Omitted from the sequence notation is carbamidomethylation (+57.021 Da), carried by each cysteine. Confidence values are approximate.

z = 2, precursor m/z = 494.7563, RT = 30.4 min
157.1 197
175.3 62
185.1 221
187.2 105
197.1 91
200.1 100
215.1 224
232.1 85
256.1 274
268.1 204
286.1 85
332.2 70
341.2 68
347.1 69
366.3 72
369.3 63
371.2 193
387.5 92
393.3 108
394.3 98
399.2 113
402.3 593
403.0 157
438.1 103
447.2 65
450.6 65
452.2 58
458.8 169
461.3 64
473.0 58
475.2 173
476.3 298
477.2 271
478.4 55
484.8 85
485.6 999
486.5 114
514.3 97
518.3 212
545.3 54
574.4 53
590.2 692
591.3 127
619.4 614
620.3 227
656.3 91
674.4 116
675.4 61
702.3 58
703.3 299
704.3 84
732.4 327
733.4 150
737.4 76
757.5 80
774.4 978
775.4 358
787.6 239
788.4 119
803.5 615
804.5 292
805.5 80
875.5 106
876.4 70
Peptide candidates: {"ITAIDQN[+0.9840]GR": "98%"}
Elemental formula: C40H69N13O16; Error: -0.5 ppm
Peak assignments: 157.1 (y1-18), 175.3 (y1), 187.2 (a2), 197.1 (b2-18), 215.1 (b2), 232.1 (y2), 268.1 (b3-18), 286.1 (b3), 347.1 (y3), 371.2 (a4), 399.2 (b4), 475.2 (y4), 485.6 (prec-18(2+)), 514.3 (b5), 590.2 (y5), 591.3 (y5+i), 703.3 (y6), 704.3 (y6+i), 757.5 (b7), 774.4 (y7), 775.4 (y7+i), 875.5 (y8), 876.4 (y8+i)

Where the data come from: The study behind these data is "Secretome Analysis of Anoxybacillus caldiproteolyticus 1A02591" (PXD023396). Taxonomy: Thermaerobacillus caldiproteolyticus. Sample details: strain: 1A02591; material: culture supernatant (secretome); medium: casein medium (0.3% casein, 0.2% yeast extract, artificial seawater, pH 7.5); time: 12 h growth at 55°C; extract: TCA/acetone precipitated proteins, trypsin digest; genome: JAEILW000000000. The digestion used trypsin. MS/MS on LTQ Orbitrap Elite, fragmentation by CID. Fragment masses are of low resolution, good to about 0.5 m/z.